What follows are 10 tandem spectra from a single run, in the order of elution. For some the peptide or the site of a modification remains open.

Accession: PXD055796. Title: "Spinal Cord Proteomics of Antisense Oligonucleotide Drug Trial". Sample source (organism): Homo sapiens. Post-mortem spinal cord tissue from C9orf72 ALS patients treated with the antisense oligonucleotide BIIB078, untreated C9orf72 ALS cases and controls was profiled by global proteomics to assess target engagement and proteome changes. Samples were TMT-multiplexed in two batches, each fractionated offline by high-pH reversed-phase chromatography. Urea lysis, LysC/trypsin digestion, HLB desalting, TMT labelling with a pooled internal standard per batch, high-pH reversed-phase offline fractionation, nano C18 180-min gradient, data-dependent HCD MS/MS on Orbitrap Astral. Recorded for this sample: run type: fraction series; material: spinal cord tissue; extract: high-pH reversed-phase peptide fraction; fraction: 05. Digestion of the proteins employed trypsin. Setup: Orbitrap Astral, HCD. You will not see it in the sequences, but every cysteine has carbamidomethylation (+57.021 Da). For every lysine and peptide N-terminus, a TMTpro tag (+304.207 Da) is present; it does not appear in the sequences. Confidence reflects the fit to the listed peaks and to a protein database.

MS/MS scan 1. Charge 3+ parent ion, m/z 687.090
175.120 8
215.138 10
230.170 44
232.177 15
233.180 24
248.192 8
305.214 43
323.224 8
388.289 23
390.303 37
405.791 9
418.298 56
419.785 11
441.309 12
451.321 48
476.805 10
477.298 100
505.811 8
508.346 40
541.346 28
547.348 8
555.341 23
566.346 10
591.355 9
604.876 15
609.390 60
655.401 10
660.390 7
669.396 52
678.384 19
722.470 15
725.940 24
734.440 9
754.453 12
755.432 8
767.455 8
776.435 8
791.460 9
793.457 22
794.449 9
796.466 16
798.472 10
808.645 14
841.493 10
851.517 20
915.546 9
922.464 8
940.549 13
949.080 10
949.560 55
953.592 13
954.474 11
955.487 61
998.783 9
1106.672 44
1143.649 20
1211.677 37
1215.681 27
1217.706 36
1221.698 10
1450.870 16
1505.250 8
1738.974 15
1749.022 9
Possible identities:
* TKDGVVEITGK - 0.99
Explained intensity: 42%
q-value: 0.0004
Fragment ions: 305.21 (cleaved tag) | 419.79 (b2^2) | 451.32 (y1) | 477.30 (b3^2) | 505.81 (b4^2) | 508.35 (y2) | 555.34 (b5^2) | 604.88 (b6^2) | 609.39 (y3) | 660.39 (b7-H2O^2) | 669.40 (b7^2) | 722.47 (y4) | 725.94 (b8^2) | 767.46 (b9-H2O^2) | 796.47 (b10-NH3^2) | 851.52 (y5) | 953.59 (b3) | 1106.67 (y8) | 1221.70 (y9) | 1450.87 (b8)

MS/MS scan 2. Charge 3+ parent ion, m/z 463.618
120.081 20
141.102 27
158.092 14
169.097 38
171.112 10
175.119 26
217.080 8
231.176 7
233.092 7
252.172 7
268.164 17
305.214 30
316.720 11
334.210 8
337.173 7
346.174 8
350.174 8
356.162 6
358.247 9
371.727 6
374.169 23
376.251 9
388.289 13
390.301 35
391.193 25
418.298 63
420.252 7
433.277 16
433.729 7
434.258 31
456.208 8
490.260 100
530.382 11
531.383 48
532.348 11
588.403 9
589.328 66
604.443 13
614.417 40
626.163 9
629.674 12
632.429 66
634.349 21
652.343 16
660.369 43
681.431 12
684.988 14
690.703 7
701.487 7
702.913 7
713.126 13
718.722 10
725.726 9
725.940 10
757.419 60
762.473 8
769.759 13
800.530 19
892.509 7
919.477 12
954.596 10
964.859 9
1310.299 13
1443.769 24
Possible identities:
* LITPAVVSER - 0.99
Explained intensity: 60%
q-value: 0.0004
Fragment ions: 141.10 (internal PA-CO) | 158.09 (y1-NH3) | 169.10 (internal PA) | 171.11 (internal AV) | 175.12 (y1) | 217.08 (internal SE) | 268.16 (internal PAV) | 305.21 (cleaved tag) | 374.17 (y3-NH3) | 390.30 (a1) | 391.19 (y3) | 418.30 (b1) | 490.26 (y4) | 531.38 (b2) | 589.33 (y5) | 614.42 (b3-H2O) | 632.43 (b3) | 660.37 (y6) | 757.42 (y7)

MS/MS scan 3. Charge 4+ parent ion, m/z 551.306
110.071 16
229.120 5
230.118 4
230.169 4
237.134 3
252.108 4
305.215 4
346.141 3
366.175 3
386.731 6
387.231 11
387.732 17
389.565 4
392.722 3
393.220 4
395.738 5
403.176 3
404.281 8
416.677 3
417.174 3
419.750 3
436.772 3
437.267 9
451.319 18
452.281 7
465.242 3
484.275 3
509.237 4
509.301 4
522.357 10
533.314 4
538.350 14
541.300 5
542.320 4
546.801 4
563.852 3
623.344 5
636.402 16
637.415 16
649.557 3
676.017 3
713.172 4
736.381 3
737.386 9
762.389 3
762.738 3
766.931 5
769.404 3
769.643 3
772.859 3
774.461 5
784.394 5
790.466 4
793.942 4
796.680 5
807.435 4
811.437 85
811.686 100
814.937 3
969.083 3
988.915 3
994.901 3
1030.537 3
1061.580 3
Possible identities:
* FGGGNPELLTQM(+15.99)VSK - 0.90
Explained intensity: 16%
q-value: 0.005
Fragment ions: 305.22 (cleaved tag) | 451.32 (y1) | 452.28 (b1) | 509.30 (b2) | 538.35 (y2) | 546.80 (precursor-H2O^4) | 623.34 (b4) | 637.42 (y3) | 737.39 (b5)

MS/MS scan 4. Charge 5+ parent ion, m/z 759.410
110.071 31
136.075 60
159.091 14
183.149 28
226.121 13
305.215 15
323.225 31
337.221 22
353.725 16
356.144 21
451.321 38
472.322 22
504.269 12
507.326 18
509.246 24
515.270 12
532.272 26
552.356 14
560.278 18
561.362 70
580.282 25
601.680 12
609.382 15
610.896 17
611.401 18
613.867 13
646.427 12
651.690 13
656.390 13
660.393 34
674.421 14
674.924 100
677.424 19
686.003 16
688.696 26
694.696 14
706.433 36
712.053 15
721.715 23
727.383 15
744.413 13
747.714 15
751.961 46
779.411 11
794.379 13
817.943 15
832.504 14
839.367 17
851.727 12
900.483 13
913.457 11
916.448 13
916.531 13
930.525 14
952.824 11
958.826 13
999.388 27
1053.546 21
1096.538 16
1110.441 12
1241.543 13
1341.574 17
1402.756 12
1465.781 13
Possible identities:
* KPSLSVQPGPIVAPEETLTLQCGSDAGYNR - 0.90
Explained intensity: 35%
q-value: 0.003
Fragment ions: 136.08 (immonium Y) | 305.22 (cleaved tag) | 356.14 (internal PEE) | 509.25 (y4) | 552.36 (b5-H2O^2) | 561.36 (b5^2) | 580.28 (y5) | 610.90 (b6^2) | 611.40 (b6^2+i) | 674.92 (b7^2) | 751.96 (b9^2) | 839.37 (y8) | 999.39 (y9) | 1341.57 (y12)

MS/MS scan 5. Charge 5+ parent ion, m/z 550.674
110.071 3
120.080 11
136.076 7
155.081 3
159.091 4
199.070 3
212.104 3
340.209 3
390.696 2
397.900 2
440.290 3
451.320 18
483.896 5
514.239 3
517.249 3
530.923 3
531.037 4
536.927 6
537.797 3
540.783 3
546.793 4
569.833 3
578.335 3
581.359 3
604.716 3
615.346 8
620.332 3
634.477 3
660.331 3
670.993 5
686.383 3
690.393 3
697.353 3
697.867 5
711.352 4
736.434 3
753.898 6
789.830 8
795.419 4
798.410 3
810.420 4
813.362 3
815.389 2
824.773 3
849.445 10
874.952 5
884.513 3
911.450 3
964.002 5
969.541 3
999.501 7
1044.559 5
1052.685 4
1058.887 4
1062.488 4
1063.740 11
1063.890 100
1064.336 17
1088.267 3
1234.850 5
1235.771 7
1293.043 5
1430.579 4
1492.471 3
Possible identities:
* YFAYDCEASFPGISTGPMK - 0.90
Explained intensity: 16%
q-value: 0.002
Fragment ions: 120.08 (immonium F) | 136.08 (immonium Y) | 340.21 (y3^2) | 451.32 (y1) | 615.35 (b2) | 686.38 (b3) | 736.43 (y4) | 849.45 (b4)

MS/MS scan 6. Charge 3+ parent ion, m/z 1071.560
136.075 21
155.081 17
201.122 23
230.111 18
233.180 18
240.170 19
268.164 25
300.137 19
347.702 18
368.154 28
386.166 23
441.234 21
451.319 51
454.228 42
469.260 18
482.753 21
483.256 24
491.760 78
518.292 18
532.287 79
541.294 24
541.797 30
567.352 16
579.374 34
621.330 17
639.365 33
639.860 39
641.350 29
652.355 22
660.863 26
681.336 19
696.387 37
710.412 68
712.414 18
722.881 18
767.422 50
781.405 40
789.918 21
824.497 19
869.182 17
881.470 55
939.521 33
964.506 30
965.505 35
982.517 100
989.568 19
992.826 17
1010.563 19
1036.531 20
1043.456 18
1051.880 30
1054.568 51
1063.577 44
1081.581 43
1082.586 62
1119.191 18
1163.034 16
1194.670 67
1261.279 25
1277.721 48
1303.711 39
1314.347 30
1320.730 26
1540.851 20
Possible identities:
* DLYANTVLSGGSTM(+15.99)YPGIADRMQK - 0.80
* DLYANTVLSGGSTMYPGIADRM(+15.99)QK - 0.10
Fragment ions for the first candidate: 136.08 (immonium Y) | 268.16 (internal PGI) | 451.32 (y1) | 454.23 (internal PGIAD) | 518.29 (y6-NH3^2) | 579.37 (y2) | 696.39 (b3) | 710.41 (y3) | 767.42 (b4) | 881.47 (b5) | 964.51 (b6-H2O) | 965.51 (b6-NH3) | 982.52 (b6) | 1063.58 (b7-H2O) | 1081.58 (b7) | 1194.67 (b8) | 1320.73 (b10-H2O)

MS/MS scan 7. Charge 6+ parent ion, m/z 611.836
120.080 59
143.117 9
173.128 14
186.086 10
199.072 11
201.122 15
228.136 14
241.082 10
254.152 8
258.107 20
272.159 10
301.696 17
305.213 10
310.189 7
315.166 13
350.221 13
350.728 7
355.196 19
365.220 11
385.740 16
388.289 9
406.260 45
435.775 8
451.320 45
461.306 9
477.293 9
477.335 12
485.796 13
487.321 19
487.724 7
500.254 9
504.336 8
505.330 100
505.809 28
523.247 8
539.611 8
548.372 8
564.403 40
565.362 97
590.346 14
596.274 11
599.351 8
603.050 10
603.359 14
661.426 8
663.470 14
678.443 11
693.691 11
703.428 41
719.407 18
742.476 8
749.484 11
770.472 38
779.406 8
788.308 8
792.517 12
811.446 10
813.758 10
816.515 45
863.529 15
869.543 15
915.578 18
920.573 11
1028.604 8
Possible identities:
* TVPPAVTGITFLSGGQSEEEASINLNAINK - 0.90
Explained intensity: 51%
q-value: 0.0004
Fragment ions: 120.08 (immonium F) | 173.13 (internal VT-CO) | 186.09 (internal GQ) | 201.12 (internal VT) | 228.14 (internal IN) | 254.15 (internal AVT-H2O) | 272.16 (internal AVT) | 305.21 (cleaved tag) | 315.17 (internal SIN) | 365.22 (internal VPPA) | 406.26 (b1) | 451.32 (y1) | 477.34 (a2) | 487.32 (b2-H2O) | 505.33 (b2) | 565.36 (y2) | 661.43 (y3-NH3) | 678.44 (y3) | 742.48 (a5) | 749.48 (y4) | 770.47 (b5) | 863.53 (y5) | 869.54 (b6)

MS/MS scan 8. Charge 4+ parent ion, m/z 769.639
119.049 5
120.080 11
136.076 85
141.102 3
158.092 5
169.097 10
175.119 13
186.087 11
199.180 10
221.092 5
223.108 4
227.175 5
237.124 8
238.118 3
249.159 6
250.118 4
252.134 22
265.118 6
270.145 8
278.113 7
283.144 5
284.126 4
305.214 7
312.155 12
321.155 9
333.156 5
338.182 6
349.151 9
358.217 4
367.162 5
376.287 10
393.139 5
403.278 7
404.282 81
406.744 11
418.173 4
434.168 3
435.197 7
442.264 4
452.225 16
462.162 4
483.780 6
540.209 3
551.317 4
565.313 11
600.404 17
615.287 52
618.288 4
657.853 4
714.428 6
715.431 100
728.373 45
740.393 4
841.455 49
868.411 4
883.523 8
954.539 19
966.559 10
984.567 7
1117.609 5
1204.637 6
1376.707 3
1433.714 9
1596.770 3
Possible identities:
* VPVDPATYGQFYGGDSYIILYNYR - 0.99
Explained intensity: 86%
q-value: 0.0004
Fragment ions: 120.08 (immonium F) | 136.08 (immonium Y) | 141.10 (internal PA-CO) | 158.09 (y1-NH3) | 169.10 (internal PA) | 175.12 (y1) | 186.09 (internal GQ) | 199.18 (internal II-CO) | 221.09 (internal YG) | 227.18 (internal II) | 237.12 (internal TY-CO) | 250.12 (internal YN-CO) | 252.13 (internal PAT-H2O) | 265.12 (internal TY) | 270.15 (internal PAT) | 278.11 (internal YN) | 284.13 (internal DPA) | 305.21 (cleaved tag) | 312.16 (internal PVD) | 321.16 (y2-NH3) | 333.16 (internal GQF) | 338.18 (y2) | 349.15 (internal YGQ) | 376.29 (a1) | 393.14 (internal YGGD) | 404.28 (b1) | 435.20 (y3-NH3) | 452.23 (y3) | 600.40 (b3) | 615.29 (y4) | 618.29 (internal PATYGQ) | 715.43 (b4) | 728.37 (y5) | 841.46 (y6) | 883.52 (b6) | 954.54 (y7) | 966.56 (b7-H2O) | 984.57 (b7) | 1117.61 (y8) | 1433.71 (y12) | 1596.77 (y13)

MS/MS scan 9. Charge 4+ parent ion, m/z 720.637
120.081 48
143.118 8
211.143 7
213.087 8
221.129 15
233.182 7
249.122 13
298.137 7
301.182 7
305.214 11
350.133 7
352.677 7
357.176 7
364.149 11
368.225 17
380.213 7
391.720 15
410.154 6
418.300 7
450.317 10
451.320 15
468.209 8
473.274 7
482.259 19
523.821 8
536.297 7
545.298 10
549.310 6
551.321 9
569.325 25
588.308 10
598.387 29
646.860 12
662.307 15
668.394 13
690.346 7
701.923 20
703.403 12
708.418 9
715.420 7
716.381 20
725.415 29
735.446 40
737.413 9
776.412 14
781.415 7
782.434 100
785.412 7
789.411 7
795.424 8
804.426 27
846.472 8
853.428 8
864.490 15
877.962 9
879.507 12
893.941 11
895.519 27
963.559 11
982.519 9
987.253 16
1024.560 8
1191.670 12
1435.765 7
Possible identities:
* YTVGGLETFDSLTDLVEHFK - 0.99
Explained intensity: 63%
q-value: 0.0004
Fragment ions: 120.08 (immonium F) | 221.13 (internal TF-CO) | 249.12 (internal TF) | 305.21 (cleaved tag) | 350.13 (internal FDS) | 357.18 (internal GGLE) | 364.15 (internal TFD) | 368.23 (y3^2) | 451.32 (y1) | 473.27 (y5-H2O^2) | 551.32 (b2-H2O) | 569.33 (b2) | 598.39 (y2) | 646.86 (y8^2) | 668.39 (b3) | 703.40 (y9^2) | 716.38 (precursor-NH3^4) | 725.42 (b4) | 735.45 (y3) | 782.43 (b5) | 795.42 (y11-H2O^2) | 804.43 (y11^2) | 846.47 (y4-H2O) | 864.49 (y4) | 877.96 (y12^2) | 895.52 (b6) | 963.56 (y5) | 1024.56 (b7) | 1191.67 (y7)

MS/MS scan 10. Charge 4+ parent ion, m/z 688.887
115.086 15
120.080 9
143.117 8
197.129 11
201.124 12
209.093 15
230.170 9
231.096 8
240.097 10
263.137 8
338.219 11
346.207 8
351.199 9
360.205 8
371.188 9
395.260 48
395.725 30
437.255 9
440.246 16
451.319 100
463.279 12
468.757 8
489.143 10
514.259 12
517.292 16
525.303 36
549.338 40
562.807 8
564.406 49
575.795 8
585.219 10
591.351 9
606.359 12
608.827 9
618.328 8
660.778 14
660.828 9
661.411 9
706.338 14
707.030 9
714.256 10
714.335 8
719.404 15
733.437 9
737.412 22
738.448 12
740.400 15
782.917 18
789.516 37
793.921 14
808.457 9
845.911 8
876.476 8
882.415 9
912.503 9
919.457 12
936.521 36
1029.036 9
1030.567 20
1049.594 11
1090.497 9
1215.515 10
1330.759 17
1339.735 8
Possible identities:
* MITSAAGIISLLDEDEPQLK - 0.90
Explained intensity: 41%
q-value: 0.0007
Fragment ions: 338.22 (y3-NH3^2) | 395.26 (y4^2) | 451.32 (y1) | 489.14 (internal DEDE) | 517.29 (y6^2) | 549.34 (b2) | 564.41 (y2) | 719.40 (b4-H2O) | 737.41 (b4) | 789.52 (y4) | 808.46 (b5) | 936.52 (b7) | 1049.59 (b8)